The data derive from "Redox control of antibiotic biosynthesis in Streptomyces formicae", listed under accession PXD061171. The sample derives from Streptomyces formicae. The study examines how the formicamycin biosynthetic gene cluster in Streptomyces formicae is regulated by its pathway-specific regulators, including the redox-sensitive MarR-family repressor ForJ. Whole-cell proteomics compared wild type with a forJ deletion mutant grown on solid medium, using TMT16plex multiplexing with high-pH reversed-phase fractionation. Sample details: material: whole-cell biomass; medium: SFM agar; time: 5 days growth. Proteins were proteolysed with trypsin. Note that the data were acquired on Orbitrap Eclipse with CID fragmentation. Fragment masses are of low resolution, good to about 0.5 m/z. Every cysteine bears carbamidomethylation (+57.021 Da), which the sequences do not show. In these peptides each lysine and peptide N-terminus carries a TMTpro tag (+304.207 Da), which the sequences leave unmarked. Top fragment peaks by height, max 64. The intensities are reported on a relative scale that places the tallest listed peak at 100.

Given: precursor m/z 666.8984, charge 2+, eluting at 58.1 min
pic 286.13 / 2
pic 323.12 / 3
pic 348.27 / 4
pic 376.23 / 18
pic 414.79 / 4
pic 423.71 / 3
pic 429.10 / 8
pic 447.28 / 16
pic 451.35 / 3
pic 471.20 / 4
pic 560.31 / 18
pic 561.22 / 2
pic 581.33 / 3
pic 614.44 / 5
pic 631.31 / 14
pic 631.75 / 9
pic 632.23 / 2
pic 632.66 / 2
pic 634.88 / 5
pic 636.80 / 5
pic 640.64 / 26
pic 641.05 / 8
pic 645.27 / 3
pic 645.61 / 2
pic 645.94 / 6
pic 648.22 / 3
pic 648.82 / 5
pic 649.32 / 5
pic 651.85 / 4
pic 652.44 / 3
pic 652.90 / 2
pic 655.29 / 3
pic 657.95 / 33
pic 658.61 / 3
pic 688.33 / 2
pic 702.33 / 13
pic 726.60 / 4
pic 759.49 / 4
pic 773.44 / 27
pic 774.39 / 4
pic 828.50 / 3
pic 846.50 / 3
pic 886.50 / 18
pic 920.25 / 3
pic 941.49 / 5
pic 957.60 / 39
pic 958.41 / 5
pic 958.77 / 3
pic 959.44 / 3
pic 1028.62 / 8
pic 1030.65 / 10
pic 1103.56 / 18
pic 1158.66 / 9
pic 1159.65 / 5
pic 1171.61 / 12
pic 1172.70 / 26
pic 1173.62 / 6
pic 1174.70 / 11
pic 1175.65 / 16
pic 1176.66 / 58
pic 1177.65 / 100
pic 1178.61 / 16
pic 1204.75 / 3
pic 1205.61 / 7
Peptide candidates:
1. AAIAGASLAGAR (0.99)
Calculated mass: 1331.7846 Da
Precursor mass error: -1.8 ppm
Intensity explained: 38%
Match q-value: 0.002
From protein: Formaldehyde dehydrogenase MscR, NAD/mycothiol-dependent / S-nitrosomycothiol reductase MscR (KY5_1139, A0A291Q3T2)
Residues: 194-205
Organism: Streptomyces formicae
Precursor neutral mass: 1331.782 Da
Termini: one end was not made by the enzyme
Residues the ladder does not order: L8-A9, G10-A11
Matched peaks:
645.27  y7
702.33  y8
773.44  y9
886.50  y10
957.60  y11
376.23  b1
447.28  b2
560.31  b3
631.31  b4
688.33  b5
759.49  b6
846.50  b7
1030.65  b9
1158.66  b11
286.13  y3-NH3
828.50  b7-H2O
941.49  b8-H2O
348.27  a1
657.95  prec-H2O^2+
561.22  b3 isotope
774.39  y9 isotope
958.41  y11 isotope
1159.65  b11 isotope